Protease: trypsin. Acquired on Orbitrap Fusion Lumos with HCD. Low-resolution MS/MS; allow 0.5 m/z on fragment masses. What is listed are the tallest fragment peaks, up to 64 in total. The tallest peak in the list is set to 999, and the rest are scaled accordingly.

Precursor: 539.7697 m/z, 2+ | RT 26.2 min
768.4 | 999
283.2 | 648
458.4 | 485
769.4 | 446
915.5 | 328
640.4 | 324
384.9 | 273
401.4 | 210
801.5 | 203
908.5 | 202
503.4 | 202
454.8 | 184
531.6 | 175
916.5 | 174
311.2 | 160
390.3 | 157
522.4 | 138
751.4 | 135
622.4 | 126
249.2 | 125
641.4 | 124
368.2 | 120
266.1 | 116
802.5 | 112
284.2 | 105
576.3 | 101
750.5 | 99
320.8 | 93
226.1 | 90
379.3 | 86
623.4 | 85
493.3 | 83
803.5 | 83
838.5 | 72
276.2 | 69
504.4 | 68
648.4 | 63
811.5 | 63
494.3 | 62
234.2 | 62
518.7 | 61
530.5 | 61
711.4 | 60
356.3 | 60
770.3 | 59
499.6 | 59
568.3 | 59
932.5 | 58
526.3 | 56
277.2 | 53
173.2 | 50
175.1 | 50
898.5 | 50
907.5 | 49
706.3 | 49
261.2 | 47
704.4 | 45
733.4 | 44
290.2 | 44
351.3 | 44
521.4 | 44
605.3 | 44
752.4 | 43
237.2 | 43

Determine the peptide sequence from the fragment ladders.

A neutral mass of 1077.525 Da follows from the precursor at m/z 539.7697 with charge 2+.

y series, C-terminal end first, starting from the mass of water plus a proton (19.018):
y2 276.2: +257.2 = perhaps A + W, or C(+57.02) + P, or E + K/Q, or R + T (order unknown)
y3 390.3: +114.1 = N
y4 503.4: +113.1 = L/I
y5 640.4: +137.0 = H
y6 711.4: +71.0 = A
y7 768.4: +57.0 = G
y8 915.5: +147.1 = F
From the last y ion to the whole peptide (MH+): 163.0 = Y

Starting from a proton (1.007), the b series reads from the N-terminus:
b2 311.2: +310.2 = perhaps F + Y, or M(+15.99) + Y (order unknown)
b3 368.2: +57.0 = G
b5 576.3: +208.1 = perhaps A + H (order unknown)
b7 803.5: +227.2 = perhaps A + R, or K/Q + V, or L/I + N (order unknown)
b8 932.5: +129.0 = E
Gap between the last b ion and the whole peptide (MH+, less water): 128.0 = K/Q

The sequence assigned to this spectrum is YFGAHLNEK, and its computed mass is 1077.524 Da. Telling L from I or K from Q takes more than these masses.

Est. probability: 99%
Ions assigned: 276.2 (y2 +EK) | 390.3 (y3 +N) | 503.4 (y4 +L) | 640.4 (y5 +H) | 320.8 (y5^2) | 711.4 (y6 +A) | 356.3 (y6^2) | 768.4 (y7 +G) | 384.9 (y7^2) | 915.5 (y8 +F) | 458.4 (y8^2) | 311.2 (b2 +YF) | 368.2 (b3 +G) | 576.3 (b5 +AH) | 803.5 (b7 +LN) | 932.5 (b8 +E) | 622.4 (y5-H2O) | 750.5 (y7-H2O) | 898.5 (y8-NH3) | 283.2 (a2) | 504.4 (y4 iso1) | 641.4 (y5 iso1) | 769.4 (y7 iso1) | 916.5 (y8 iso1)